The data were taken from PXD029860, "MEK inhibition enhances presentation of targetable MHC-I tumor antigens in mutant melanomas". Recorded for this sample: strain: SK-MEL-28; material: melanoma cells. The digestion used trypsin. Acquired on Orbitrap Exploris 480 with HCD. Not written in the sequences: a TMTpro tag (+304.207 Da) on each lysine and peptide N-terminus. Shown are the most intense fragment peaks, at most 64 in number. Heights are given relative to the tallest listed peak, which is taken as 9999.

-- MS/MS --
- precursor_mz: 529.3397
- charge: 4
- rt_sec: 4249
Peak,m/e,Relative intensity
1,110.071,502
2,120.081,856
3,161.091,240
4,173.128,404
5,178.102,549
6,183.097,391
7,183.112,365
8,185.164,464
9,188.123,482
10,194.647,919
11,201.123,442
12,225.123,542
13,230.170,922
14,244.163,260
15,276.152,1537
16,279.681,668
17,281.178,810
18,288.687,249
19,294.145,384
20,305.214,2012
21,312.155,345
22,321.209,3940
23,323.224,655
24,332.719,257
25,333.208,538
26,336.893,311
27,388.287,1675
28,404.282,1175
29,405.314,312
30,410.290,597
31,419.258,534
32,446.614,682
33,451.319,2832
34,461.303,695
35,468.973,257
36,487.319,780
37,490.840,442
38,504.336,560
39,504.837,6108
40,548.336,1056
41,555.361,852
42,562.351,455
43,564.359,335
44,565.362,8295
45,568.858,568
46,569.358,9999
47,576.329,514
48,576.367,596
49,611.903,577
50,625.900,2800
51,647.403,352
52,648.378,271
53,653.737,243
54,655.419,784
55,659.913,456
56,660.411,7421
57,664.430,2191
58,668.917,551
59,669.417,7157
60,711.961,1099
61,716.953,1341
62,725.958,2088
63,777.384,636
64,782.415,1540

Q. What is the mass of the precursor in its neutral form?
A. That works out to 2113.330 Da: (m/z − 1.00728) × 4.

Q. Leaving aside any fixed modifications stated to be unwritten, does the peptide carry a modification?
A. No modification to report.

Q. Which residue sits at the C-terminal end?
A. K, lysine.

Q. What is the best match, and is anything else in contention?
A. VTAKELSLVNK (99%)

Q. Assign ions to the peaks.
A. 173.128 [int. LS-CO]; 183.112 [int. LS-H2O]; 201.123 [int. LS]; 305.214 [tag ion]; 332.719 [y3²⁺]; 404.282 [b1]; 451.319 [y1]; 487.319 [b2-H2O]; 504.837 [b4²⁺]; 548.336 [y2-NH3]; 562.351 [int. KE]; 565.362 [y2]; 569.358 [b5²⁺]; 576.367 [b3]; 625.900 [b6²⁺]; 647.403 [y3-NH3]; 660.411 [b7-H2O²⁺]; 664.430 [y3]; 669.417 [b7²⁺]; 716.953 [b8-H2O²⁺]; 725.958 [b8²⁺]

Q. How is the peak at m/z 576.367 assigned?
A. mz=576.367; ion=b3; description=the first 3 residues (VTA), charge 1+

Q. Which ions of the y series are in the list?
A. y1, y2 and y3.